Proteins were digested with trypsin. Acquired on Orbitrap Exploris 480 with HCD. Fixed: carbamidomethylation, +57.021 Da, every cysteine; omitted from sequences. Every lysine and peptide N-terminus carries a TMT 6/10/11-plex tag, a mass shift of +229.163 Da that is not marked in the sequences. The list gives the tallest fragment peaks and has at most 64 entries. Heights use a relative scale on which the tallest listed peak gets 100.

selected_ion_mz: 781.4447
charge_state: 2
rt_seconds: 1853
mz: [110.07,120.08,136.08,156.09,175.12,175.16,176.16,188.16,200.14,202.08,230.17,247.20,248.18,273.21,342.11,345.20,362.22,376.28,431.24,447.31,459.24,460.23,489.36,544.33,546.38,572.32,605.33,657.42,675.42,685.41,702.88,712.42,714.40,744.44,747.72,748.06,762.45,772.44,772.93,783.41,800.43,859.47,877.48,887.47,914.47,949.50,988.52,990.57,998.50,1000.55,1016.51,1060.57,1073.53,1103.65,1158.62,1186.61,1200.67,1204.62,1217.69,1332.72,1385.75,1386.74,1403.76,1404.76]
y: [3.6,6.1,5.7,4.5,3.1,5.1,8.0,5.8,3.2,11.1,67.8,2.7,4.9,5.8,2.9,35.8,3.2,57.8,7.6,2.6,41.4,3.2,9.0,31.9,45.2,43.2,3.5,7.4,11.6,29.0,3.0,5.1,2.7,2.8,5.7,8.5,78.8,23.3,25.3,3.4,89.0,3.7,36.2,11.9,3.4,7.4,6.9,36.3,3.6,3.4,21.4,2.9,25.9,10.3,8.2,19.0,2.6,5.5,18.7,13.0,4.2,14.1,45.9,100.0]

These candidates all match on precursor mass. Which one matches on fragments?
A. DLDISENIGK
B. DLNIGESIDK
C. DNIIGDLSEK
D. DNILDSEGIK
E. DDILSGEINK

Answer: D
b and y ions that find a matching peak: 6 for A, 8 for B, 10 for C, 18 for D and 5 for E.

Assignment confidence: very strong, 99%
Explained peaks: 230.17: whole tag | 345.20: b1 | 376.28: y1 | 431.24: a2 | 459.24: b2 | 489.36: y2 | 544.33: a3 | 546.38: y3 | 572.32: b3 | 657.42: y4-H2O | 675.42: y4 | 685.41: b4 | 744.44: y5-H2O | 762.45: y5 | 772.44: p-H2O++ | 772.93: p-NH3++ | 783.41: b5-NH3 | 800.43: b5 | 859.47: y6-H2O | 877.48: y6 | 887.47: b6 | 988.52: a7 | 990.57: y7 | 998.50: b7-H2O | 1016.51: b7 | 1073.53: b8 | 1103.65: y8 | 1158.62: a9 | 1186.61: b9 | 1200.67: y9-NH3 | 1217.69: y9